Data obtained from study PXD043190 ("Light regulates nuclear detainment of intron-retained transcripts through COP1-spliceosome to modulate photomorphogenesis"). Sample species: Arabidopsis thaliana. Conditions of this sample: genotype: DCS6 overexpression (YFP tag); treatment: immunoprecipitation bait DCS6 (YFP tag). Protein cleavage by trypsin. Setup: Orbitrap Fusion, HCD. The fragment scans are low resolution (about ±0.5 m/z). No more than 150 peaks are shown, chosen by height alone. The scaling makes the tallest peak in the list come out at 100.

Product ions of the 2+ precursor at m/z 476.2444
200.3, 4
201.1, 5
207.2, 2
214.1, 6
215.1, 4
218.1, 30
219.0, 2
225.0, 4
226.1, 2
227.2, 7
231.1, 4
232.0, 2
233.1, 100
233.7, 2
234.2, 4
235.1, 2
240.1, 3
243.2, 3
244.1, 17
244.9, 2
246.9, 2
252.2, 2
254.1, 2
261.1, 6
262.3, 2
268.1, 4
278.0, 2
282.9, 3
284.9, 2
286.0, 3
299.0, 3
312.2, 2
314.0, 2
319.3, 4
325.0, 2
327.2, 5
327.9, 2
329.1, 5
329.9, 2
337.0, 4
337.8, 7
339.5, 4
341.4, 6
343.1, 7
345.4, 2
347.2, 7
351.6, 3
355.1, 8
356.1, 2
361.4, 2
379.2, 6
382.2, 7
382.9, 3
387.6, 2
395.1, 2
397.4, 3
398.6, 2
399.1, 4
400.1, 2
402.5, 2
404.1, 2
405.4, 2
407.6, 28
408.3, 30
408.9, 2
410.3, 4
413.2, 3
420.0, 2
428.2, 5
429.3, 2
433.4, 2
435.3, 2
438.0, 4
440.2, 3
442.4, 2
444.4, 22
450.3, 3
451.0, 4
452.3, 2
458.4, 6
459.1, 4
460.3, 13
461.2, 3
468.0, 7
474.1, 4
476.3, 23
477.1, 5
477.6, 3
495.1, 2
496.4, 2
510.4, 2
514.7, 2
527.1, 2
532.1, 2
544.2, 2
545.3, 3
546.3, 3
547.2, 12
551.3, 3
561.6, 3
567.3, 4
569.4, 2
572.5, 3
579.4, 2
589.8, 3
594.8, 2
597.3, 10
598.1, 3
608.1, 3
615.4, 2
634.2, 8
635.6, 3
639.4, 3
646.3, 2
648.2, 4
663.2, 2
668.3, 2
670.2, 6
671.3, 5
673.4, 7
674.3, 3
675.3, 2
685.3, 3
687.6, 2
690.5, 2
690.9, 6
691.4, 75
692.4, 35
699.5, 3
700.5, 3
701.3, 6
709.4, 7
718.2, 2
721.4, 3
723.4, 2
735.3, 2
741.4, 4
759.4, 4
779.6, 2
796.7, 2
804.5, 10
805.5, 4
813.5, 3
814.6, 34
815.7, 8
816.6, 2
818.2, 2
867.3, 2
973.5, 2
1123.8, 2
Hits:
1) M[Oxidation]IGSSLEAK (confidence 0.99)
Mods: oxidation on M1
Calculated monoisotopic mass: 950.4743 Da
Precursor error: -0.0 ppm
Matched intensity: 36%
Cleavages seen: 7 of 8
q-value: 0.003
Peak assignments: 233.1 [a(2)], 691.4 [y(7)], 692.4 [y(7) isotope], 218.1 [y(2)], 244.1 [b(2)-NH3], 460.3 [y(4)], 547.2 [y(5)], 804.5 [y(8)], 634.2 [y(6)], 347.2 [y(3)], 261.1 [b(2)], 461.2 [y(4) isotope], 243.2 [b(2)-H2O]